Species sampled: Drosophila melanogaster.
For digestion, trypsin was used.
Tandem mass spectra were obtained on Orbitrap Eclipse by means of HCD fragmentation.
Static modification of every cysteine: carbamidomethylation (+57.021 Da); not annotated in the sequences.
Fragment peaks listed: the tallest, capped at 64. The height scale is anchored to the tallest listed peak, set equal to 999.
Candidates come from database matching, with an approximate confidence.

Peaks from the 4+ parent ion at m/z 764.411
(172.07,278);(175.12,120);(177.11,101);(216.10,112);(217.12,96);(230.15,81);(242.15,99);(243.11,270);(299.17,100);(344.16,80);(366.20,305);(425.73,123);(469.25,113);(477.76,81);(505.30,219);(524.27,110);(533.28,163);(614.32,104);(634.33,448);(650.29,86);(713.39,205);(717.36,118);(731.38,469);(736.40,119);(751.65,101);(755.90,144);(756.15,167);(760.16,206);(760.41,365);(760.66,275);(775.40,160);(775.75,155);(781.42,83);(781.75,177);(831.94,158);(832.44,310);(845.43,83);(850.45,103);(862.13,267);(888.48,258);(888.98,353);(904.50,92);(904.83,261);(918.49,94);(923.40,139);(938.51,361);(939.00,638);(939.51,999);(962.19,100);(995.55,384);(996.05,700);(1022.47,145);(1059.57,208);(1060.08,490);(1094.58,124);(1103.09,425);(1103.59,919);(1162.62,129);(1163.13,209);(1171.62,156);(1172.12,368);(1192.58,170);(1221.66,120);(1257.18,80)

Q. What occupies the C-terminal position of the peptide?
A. It is arginine (R).

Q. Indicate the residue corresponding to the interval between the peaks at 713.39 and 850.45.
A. The gap is 137.06, which matches histidine (H), residue mass 137.06.

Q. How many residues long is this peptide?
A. The peptide is 29 residues long.

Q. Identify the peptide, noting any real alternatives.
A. NGATKAAVHSQLTLLIRGQYSNPPAYGAR
ID confidence: 99%

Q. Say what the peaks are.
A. 172.07 (b2+), 175.12 (y1+), 216.10 (internal SQ), 230.15 (internal TK), 242.15 (internal QL), 243.11 (b3+), 344.16 (b4+), 366.20 (y7++), 425.73 (b9++), 469.25 (b10++), 524.27 (b11-H2O++), 533.28 (b11++), 614.32 (b7+), 634.33 (y6+), 713.39 (b8+), 731.38 (y7+), 760.16 (precursor-NH3++++), 760.41 (precursor-NH3++++ isotope), 760.66 (precursor-NH3++++ 2nd isotope), 775.40 (y14++), 781.42 (y21+++), 781.75 (y21+++ isotope), 831.94 (y15++), 832.44 (b9-H2O+), 845.43 (y8+), 850.45 (b9+), 888.48 (y16++), 888.98 (y16++ isotope), 904.50 (y25+++), 904.83 (y25+++ isotope), 939.00 (y17++), 939.51 (y17++ isotope), 995.55 (y18++), 996.05 (y18++ isotope), 1059.57 (y19++), 1060.08 (y19++ isotope), 1094.58 (y20-NH3++), 1103.09 (y20++), 1103.59 (y20++ isotope), 1162.62 (b22++), 1163.13 (b22++ isotope), 1171.62 (y21++), 1172.12 (y21++ isotope)